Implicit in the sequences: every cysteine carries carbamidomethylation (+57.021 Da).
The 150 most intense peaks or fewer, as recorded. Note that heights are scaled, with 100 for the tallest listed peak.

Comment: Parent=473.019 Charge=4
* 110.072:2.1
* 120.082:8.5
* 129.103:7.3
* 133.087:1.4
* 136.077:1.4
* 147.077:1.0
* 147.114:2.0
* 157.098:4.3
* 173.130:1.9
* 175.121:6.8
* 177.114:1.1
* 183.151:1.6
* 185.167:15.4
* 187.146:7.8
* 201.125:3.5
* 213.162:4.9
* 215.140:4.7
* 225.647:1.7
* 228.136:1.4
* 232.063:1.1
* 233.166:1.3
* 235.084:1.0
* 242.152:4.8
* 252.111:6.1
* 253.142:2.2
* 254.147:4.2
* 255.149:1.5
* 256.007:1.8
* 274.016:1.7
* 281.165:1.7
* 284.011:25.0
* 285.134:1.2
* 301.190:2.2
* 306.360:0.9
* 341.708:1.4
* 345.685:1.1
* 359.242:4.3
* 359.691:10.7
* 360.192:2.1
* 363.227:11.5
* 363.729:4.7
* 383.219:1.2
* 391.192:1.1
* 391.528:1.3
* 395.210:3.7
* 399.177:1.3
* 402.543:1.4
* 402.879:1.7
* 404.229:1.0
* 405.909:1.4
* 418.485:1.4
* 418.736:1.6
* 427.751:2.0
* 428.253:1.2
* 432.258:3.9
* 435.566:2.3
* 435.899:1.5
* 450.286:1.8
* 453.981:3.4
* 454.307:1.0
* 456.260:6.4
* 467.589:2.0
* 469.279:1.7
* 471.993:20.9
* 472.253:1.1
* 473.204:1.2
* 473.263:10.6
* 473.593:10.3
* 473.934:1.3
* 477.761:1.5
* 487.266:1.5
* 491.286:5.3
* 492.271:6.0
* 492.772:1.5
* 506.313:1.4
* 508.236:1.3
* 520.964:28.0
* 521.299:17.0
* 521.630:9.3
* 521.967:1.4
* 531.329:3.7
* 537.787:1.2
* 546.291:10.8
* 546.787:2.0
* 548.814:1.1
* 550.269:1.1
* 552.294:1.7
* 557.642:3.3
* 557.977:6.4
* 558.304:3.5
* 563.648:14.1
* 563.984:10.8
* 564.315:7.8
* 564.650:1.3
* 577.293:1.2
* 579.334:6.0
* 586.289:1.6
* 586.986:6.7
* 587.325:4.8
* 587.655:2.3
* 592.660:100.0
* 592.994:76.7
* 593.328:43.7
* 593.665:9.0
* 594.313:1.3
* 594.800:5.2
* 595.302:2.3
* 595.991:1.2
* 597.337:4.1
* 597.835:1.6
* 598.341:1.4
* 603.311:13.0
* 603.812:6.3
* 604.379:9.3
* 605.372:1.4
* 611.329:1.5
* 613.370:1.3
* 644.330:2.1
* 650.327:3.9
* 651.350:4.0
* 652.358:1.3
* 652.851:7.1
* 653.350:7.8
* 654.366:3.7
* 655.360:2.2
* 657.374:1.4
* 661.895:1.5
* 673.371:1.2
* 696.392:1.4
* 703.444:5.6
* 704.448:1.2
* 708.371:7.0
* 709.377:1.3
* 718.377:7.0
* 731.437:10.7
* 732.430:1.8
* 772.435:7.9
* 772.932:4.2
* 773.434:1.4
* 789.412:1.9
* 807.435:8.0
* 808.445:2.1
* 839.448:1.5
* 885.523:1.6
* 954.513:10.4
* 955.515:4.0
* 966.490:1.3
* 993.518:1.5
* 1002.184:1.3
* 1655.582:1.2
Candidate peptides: {"ISQPRNPLEELRPSPR": "99%"}
PTMs: none | Elemental formula: C81H137N27O25 | Calculated mass: 1888.0279 Da | Bond coverage: 11 of 15
Interpreted peaks: 173.130 a2; 175.121 y1; 201.125 b2; 301.190 a3; 363.227 y6^2; 363.729 y6^2 13C; 427.751 y7^2; 428.253 y7^2 13C; 456.260 y4; 492.271 y8^2; 492.772 y8^2 13C; 520.964 y13^3; 521.299 y13^3 13C; 521.630 y13^3 13C2; 521.967 y13^3 13C3; 548.814 y9^2; 563.648 y14^3; 563.984 y14^3 13C; 564.315 y14^3 13C2; 564.650 y14^3 13C3; 592.660 y15^3; 592.994 y15^3 13C; 593.328 y15^3 13C2; 593.665 y15^3 13C3; 597.337 y10^2; 597.835 y10^2 13C; 598.341 y10^2 13C2; 654.366 y11^2; 696.392 b6; 772.435 y13-NH3^2; 772.932 y13-NH3^2 13C; 773.434 y13-NH3^2 13C2

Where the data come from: The biological material was derived from Homo sapiens. Fragmentation | HCD.